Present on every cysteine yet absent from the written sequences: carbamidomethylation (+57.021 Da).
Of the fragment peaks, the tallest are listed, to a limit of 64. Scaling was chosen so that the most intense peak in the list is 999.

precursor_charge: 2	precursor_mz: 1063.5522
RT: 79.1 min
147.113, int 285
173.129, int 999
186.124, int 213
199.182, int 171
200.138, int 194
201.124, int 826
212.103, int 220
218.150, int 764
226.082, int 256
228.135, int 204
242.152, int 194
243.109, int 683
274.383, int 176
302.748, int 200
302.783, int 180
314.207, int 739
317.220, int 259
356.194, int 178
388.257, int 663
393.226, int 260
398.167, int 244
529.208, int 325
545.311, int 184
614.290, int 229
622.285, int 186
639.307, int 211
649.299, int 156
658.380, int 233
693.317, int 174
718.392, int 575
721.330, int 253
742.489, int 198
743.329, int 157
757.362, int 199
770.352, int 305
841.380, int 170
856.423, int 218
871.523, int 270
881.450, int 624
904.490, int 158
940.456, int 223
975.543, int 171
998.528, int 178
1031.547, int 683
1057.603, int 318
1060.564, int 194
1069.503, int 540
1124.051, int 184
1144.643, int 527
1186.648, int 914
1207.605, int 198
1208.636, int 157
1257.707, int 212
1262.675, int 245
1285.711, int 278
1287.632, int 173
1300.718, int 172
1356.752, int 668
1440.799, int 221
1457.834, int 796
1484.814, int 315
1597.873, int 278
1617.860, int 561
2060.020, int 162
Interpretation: MPNGELQAVEWEGALIAVAK [very high]
Error: +1.0 ppm; Share of listed intensity explained: 40%
Interpreted peaks:
- 147.11: y1
- 200.14: y2-H2O
- 201.12: y2-NH3
- 218.15: y2
- 242.15: int GAL
- 317.22: y3
- 388.26: y4
- 398.17: int PNGE
- 529.21: b5
- 639.31: int PNGELQ
- 742.49: y8
- 770.35: b7
- 841.38: b8
- 871.52: y9
- 940.46: b9
- 1057.60: y10
- 1069.50: b10
- 1186.65: y11
- 1285.71: y12
- 1356.75: y13
- 1484.81: y14
- 1597.87: y15

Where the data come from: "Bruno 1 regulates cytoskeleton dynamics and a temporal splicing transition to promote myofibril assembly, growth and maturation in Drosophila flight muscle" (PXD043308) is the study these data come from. Organism(s): Drosophila melanogaster. The sample: material: flight muscle. Enzymatic digestion was performed using trypsin. Measured on Q Exactive HF (HCD).